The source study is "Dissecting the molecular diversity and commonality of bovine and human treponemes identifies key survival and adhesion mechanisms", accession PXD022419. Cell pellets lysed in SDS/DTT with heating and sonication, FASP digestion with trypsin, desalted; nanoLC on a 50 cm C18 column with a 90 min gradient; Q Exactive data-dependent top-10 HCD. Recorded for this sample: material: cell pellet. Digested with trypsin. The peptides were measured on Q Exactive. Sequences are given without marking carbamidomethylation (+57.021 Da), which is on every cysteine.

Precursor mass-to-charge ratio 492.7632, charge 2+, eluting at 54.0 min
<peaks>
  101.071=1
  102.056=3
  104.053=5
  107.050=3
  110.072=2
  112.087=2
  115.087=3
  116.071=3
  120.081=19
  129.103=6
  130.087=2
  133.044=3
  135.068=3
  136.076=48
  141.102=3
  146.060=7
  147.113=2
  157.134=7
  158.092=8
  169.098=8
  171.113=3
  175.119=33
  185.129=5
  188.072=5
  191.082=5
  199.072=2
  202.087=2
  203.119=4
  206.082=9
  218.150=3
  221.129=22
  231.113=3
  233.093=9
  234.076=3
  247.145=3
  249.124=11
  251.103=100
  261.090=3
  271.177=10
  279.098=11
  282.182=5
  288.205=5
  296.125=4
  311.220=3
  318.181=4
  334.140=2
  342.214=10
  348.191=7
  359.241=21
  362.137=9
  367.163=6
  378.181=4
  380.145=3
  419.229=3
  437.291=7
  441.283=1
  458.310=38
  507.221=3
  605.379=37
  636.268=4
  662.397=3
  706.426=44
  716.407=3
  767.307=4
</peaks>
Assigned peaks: 112.087 [R-NH3 immonium] | 120.081 [F immonium] | 136.076 [Y immonium] | 157.134 [internal-AL-CO] | 158.092 [y1-NH3] | 171.113 [internal-VA] | 175.119 [y1] | 185.129 [internal-AL] | 221.129 [internal-TF-CO] | 231.113 [internal-TF-H2O] | 247.145 [internal-FV] | 249.124 [internal-TF] | 251.103 [a2] | 261.090 [b2-H2O] | 271.177 [y2-NH3] | 279.098 [b2] | 288.205 [y2] | 318.181 [internal-FVA] | 342.214 [y3-NH3] | 348.191 [internal-TFV] | 359.241 [y3] | 362.137 [b3-H2O] | 380.145 [b3] | 419.229 [internal-TFVA] | 441.283 [y4-NH3] | 458.310 [y4] | 605.379 [y5] | 706.426 [y6]
Hits:
#1 DYTFVALR: 0.99
Modified residues: none | Elemental formula: C46H69N11O13 | Calculated monoisotopic mass: 983.5076 Da | Mass error: +4.3 ppm | Intensity explained: 77% | Bond coverage: 6 of 7 | Protein match: Alpha-2-macroglobulin domain-containing protein (HMPREF9195_01660, A0AA87NR55) | Neutral mass: 983.512 Da
Another precursor seems to contribute: ESPALLVMEECAK, 3+, precursor 492.91. Ions: 147.113 [y1] | 218.150 [y2] | 378.181 [y3] | 507.221 [y4] | 636.268 [y5] | 767.307 [y6]